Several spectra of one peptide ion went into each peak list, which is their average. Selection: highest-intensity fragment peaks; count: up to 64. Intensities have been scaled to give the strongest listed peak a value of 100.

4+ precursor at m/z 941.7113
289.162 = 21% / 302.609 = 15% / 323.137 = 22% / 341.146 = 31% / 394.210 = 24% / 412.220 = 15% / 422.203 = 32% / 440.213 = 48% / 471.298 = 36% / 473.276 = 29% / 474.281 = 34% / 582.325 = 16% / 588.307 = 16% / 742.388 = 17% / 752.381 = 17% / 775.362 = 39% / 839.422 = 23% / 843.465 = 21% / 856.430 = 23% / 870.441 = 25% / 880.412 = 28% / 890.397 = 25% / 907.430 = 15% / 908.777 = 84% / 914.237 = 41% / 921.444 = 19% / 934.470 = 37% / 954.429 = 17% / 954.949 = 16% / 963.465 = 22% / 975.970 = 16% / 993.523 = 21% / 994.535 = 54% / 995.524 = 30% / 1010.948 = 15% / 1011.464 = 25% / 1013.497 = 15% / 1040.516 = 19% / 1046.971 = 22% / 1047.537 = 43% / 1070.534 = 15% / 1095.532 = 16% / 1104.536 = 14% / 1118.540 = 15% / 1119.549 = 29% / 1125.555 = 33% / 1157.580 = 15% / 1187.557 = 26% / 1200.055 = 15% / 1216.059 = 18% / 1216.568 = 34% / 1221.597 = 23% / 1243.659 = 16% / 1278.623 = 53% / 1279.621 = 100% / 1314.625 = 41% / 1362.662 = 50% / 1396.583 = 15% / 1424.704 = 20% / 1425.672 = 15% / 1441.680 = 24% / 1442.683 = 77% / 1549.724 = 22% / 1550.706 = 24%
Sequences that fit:
  QNFLQTDASINHGNSGGALVN[Deamidated]SLGELMGINTLSFDK, unlikely, 35%
  QN[Deamidated]FLQTDASINHGNSGGALVNSLGELMGINTLSFDK, unlikely, 20%
  QNFLQTDASINHGN[Deamidated]SGGALVNSLGELMGINTLSFDK, unlikely, 15%
  QNFLQTDASIN[Deamidated]HGNSGGALVNSLGELMGINTLSFDK, unlikely, 15%
Peak annotations for the leading candidate: 870.441 (y16^2+) | 954.429 (b19-H2O^2+) | 954.949 (b19-NH3^2+) | 963.465 (b19^2+) | 994.535 (y9) | 995.524 (y9 isotope) | 1011.464 (y30^3+) | 1040.516 (y20^2+) | 1070.534 (b21^2+) | 1118.540 (b10) | 1125.555 (y10) | 1221.597 (y11-NH3) | 1314.625 (y26-H2O^2+) | 1424.704 (y13)

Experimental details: Sample organism: Escherichia coli. The data were collected using HCD fragmentation.